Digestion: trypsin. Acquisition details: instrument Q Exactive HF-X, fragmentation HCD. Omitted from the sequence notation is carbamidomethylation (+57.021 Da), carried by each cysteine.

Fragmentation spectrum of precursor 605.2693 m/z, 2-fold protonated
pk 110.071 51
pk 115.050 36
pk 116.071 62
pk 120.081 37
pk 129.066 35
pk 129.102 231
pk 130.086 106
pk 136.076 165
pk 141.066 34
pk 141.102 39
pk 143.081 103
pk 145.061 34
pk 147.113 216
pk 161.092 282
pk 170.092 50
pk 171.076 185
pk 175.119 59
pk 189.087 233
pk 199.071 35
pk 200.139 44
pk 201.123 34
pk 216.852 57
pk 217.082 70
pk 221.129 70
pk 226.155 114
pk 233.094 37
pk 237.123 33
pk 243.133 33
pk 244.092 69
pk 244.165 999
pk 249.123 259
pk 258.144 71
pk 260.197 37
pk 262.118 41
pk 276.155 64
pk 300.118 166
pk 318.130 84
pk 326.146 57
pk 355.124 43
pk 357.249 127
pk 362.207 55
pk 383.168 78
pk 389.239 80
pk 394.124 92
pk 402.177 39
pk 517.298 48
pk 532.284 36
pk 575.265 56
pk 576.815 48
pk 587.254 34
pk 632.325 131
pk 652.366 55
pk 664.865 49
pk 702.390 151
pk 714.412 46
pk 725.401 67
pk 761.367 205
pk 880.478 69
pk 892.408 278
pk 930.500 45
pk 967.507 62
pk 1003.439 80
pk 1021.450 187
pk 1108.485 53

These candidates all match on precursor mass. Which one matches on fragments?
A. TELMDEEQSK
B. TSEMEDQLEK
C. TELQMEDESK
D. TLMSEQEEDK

Pick B, TSEMEDQLEK. Matched ions (b and y): 3 for A, 11 for B, 2 for C and 2 for D.

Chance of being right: 0.99
Peak identities: 129.102 -> y1-H2O; 130.086 -> y1-NH3; 147.113 -> y1; 161.092 -> a2; 171.076 -> b2-H2O; 189.087 -> b2; 258.144 -> y2-H2O; 276.155 -> y2; 300.118 -> b3-H2O; 318.130 -> b3; 389.239 -> y3; 517.298 -> y4; 632.325 -> y5; 761.367 -> y6; 892.408 -> y7; 1003.439 -> y8-H2O; 1021.450 -> y8; 1108.485 -> y9